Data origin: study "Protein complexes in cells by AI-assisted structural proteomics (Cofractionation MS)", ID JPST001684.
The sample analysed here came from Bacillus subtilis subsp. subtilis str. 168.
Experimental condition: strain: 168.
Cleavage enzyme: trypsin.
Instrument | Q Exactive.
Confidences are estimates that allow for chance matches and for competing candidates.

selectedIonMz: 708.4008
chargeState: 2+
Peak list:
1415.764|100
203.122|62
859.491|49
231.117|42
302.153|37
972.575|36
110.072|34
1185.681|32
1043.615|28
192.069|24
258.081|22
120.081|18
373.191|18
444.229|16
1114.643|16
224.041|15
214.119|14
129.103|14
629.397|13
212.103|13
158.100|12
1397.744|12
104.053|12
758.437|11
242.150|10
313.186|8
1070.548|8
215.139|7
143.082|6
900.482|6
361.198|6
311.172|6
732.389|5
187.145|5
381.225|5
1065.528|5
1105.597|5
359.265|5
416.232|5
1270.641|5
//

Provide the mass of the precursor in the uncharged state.
1414.787 Da, calculated as (m/z − 1.00728) × 2.

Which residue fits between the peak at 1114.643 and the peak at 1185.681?
The interval measures 71.038 and matches alanine (A), residue mass 71.037.

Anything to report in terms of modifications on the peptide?
Nope.

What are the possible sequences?
MVAAAITEGNVLVK [confident, 99%]

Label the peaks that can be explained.
359.265 is y(3) | 629.397 is y(6) | 758.437 is y(7) | 859.491 is y(8) | 972.575 is y(9) | 1043.615 is y(10) | 1114.643 is y(11) | 1185.681 is y(12) | 231.117 is b(2) | 302.153 is b(3) | 373.191 is b(4) | 444.229 is b(5) | 129.103 is y(1)-H2O | 203.122 is a(2) | 416.232 is a(5) | 143.082 is internal AA | 187.145 is internal IT-CO | 214.119 is internal NV | 215.139 is internal IT | 242.150 is internal VAA | 313.186 is internal VAAA | 104.053 is immonium M

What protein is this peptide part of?
UDP-N-acetylglucosamine 1-carboxyvinyltransferase 1 (murAA, P70965), residues 241 to 254.

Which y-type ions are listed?
y3, y6, y7, y8, y9, y10, y11 and y12.

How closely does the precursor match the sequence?
Compared with the calculated m/z (708.4000), the error amounts to +1.2 ppm.